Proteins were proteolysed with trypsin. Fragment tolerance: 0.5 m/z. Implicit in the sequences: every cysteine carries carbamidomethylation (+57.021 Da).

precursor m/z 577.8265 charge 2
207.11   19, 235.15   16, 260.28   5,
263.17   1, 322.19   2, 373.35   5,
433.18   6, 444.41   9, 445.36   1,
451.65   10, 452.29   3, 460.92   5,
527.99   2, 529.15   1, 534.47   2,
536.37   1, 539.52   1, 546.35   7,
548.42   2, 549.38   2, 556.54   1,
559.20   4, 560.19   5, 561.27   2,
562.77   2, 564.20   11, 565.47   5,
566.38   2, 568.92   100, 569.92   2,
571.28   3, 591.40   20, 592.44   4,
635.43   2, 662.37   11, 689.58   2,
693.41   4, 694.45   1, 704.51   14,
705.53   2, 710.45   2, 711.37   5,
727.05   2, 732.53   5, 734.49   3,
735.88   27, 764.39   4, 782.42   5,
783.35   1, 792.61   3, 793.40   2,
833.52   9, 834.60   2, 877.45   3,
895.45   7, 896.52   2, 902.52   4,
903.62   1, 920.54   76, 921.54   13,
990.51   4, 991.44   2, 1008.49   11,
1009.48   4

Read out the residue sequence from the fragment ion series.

The precursor's neutral mass is 1153.638 Da, given m/z 577.8265 and charge 2+.

Starting from water plus a proton (19.018), the y series reads from the C-terminus:
y2 260.28: +241.26 = tentatively K/Q + L/I, order unknown
y3 373.35: +113.07 = L/I
y4 444.41: +71.06 = A
y5 591.40: +146.99 = F
y6 704.51: +113.11 = L/I
y7 833.52: +129.01 = E
y8 920.54: +87.02 = S
Gap between the last y ion and the whole peptide (MH+): 234.11 = tentatively A + Y, or F + S, or H + P, or M(+15.99) + S, order unknown

Start at 1.007 (a proton) and follow the b series from the N-terminus:
b2 235.15: +234.14 = tentatively A + Y, or F + S, or H + P, or M(+15.99) + S, order unknown
b? 564.20: +329.05 = an unassigned stretch
b? 711.37: +147.17 = F
b? 782.42: +71.05 = A
b? 895.45: +113.03 = L/I
b? 1008.49: +113.04 = L/I
Mass difference, last b ion to MH+ minus H2O: 128.15 = K/Q

What the steps support is {234.14}SELFALL(K/Q); they leave the rest open. Leu and Ile weigh the same, so both are written L.

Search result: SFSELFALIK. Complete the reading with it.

234.14 = SF (calculated 234.100)
Its calculated mass is 1153.638 Da, and the precursor gives 1153.638.

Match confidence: near certain, 99%
Peaks accounted for: 260.28 = y2, 373.35 = y3, 444.41 = y4, 591.40 = y5, 704.51 = y6, 833.52 = y7, 920.54 = y8, 460.92 = y8++, 534.47 = y9++, 235.15 = b2, 564.20 = b5, 711.37 = b6, 782.42 = b7, 895.45 = b8, 1008.49 = b9, 902.52 = y8-H2O, 433.18 = b4-H2O, 546.35 = b5-H2O, 693.41 = b6-H2O, 764.39 = b7-H2O, 877.45 = b8-H2O, 990.51 = b9-H2O, 207.11 = a2, 568.92 = parent-H2O++, 445.36 = y4 isotope, 592.44 = y5 isotope, 694.45 = b6-H2O isotope, 705.53 = y6 isotope, 783.35 = b7 isotope, 834.60 = y7 isotope, 896.52 = b8 isotope, 921.54 = y8 isotope, 991.44 = b9-H2O isotope, 1009.48 = b9 isotope